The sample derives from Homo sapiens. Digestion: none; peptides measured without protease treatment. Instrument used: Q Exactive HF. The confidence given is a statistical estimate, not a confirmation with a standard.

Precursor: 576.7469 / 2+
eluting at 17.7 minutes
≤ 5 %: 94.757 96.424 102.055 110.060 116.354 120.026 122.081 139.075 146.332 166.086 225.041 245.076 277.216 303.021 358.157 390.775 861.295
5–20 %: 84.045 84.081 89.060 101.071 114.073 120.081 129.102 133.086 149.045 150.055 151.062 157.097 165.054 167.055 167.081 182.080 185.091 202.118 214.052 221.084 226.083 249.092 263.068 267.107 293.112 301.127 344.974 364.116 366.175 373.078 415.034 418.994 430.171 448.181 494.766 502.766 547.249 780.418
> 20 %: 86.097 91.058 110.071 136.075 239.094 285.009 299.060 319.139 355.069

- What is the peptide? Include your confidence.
  TM(ox)DELVEHY (firm)

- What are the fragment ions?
  84.045 is imm E-H2O | 86.097 is imm L/I | 102.055 is imm E | 110.071 is imm H | 136.075 is imm Y | 182.080 is y1 | 185.091 is b2-CH4SO | 249.092 is b2 | 301.127 is y2-H2O | 319.139 is y2 | 358.157 is int. DEL | 364.116 is b3 | 366.175 is int. VEH | 430.171 is y3-H2O | 448.181 is y3 | 547.249 is y4

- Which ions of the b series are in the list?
  b2 and b3.